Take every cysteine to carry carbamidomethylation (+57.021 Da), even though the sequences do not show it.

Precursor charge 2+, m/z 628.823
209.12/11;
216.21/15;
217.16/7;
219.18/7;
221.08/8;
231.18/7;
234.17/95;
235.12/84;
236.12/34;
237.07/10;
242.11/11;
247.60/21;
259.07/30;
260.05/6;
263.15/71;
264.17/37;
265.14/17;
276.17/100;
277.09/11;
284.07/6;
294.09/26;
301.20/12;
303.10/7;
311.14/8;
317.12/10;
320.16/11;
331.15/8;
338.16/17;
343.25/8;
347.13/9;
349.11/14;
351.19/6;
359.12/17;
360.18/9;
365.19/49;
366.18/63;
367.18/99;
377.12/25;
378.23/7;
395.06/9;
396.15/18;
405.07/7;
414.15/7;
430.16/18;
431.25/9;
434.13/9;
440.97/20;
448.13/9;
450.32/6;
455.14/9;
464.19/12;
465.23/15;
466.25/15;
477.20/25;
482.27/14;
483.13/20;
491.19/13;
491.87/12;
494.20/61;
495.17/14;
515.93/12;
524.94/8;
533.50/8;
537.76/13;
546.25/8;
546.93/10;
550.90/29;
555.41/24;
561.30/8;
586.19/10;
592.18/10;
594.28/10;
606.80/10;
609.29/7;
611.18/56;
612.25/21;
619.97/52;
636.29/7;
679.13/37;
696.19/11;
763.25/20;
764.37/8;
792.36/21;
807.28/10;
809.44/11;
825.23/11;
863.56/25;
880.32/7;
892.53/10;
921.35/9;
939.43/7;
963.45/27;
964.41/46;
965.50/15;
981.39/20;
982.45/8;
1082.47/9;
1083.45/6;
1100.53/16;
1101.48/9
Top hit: FQTALSDYRR, almost certain, 99%
PTMs: none
Formula: C55H85N17O17
Intensity explained: 27%
Backbone bonds with an ion: 9 of 9
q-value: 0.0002
Measured neutral mass: 1255.631 Da
Order not fixed by the main ion series: none
Assigned peaks: 276.17 b2, 494.20 y3, 619.97 precursor-H2O 2+, 259.07 b2-NH3, 377.12 b3, 477.20 y3-NH3, 555.41 y9 2+, 792.36 y6-NH3, 763.25 b7, 981.39 y8, 430.16 b4-H2O, 359.12 b3-H2O, 349.11 a3, 495.17 y3 13C, 696.19 y5, 809.44 y6, 448.13 b4, 1082.47 b9, 764.37 b7 13C, 561.30 b5, 982.45 y8 13C, 331.15 y2, 378.23 b3 13C, 880.32 y7, 609.29 y4, 1083.45 b9 13C

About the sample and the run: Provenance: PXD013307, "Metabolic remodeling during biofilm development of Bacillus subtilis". Source organism: Bacillus subtilis subsp. subtilis NCIB 3610 = ATCC 6051 = DSM 10. Cell pellets lysed in 6 M guanidine HCl with heating, methanol precipitation, reduction/alkylation (TCEP/CAA) in urea, overnight trypsin digestion, Strata-X desalting; peptides analysed by nanoLC-MS/MS on Orbitrap instruments. Conditions of this sample: strain: NCIB 3610; material: pellicle biofilm cells; time: 28 h. Proteolysis was carried out with trypsin. Fragmentation mode: HCD. The fragment scans are low resolution (about ±0.5 m/z).